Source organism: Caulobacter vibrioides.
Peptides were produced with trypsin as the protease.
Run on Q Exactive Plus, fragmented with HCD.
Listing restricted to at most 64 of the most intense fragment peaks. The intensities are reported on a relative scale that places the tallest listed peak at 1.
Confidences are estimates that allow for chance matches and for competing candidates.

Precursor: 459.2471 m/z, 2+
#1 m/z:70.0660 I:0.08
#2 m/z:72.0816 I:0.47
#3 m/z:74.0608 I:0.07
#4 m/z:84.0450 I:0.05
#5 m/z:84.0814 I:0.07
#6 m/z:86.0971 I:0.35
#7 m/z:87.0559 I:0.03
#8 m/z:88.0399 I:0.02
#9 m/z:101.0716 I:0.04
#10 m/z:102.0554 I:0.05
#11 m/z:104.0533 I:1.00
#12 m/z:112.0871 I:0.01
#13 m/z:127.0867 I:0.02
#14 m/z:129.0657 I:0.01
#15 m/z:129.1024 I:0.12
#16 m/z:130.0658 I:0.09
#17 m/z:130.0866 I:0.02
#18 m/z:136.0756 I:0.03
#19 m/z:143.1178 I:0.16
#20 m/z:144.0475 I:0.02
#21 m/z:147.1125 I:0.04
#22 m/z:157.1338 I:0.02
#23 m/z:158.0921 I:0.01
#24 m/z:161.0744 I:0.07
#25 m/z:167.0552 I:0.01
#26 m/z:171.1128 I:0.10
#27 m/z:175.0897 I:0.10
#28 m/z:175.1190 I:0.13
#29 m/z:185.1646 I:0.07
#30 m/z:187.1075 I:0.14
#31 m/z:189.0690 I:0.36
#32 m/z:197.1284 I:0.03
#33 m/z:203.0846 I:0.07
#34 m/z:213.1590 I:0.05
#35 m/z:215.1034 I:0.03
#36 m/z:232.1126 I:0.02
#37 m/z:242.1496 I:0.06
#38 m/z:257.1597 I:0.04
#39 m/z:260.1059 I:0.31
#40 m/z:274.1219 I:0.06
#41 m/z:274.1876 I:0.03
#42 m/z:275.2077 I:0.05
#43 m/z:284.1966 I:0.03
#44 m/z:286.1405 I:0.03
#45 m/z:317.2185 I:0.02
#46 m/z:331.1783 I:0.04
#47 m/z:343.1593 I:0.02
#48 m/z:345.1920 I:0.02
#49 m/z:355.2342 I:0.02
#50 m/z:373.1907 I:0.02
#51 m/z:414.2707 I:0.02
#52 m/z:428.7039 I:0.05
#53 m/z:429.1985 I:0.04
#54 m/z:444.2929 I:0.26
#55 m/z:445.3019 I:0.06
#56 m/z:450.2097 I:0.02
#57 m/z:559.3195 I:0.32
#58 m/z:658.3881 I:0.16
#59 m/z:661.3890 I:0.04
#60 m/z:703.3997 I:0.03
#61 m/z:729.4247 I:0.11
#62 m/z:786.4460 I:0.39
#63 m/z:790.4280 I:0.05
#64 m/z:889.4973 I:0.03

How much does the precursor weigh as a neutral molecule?
916.480 Da, found by subtracting 1.00728 from the m/z and multiplying the difference by 2.

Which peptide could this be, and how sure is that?
MGAVDGLVR
Match probability: 99%
Alternatives: none

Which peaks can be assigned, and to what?
104.05 imm. M | 72.08 imm. V | 786.45 y8 | 189.07 b2 | 86.10 imm. L/I | 559.32 y5 | 260.11 b3 | 444.29 y4 | 143.12 internal AV-CO | 658.39 y6 | 187.11 internal VD-CO | 175.12 y1 | 729.42 y7 | 171.11 internal AV | 161.07 a2 | 185.16 internal LV-CO | 213.16 internal LV | 257.16 y2-NH3 | 101.07 internal GA-CO | 286.14 internal AVD | 274.19 y2 | 215.10 internal VD | 88.04 imm. D | 343.16 internal GAVD | 232.11 a3 | 158.09 y1-NH3 | 129.07 internal GA | 112.09 imm. R-NH3
Probable co-eluting peptide: MAAVLVETDAVKK (3+), giving 147.11 y1 | 203.08 b2 | 274.12 b3 | 275.21 y2 | 373.19 b4 | 661.39 y6 | 790.43 y7 | 889.50 y8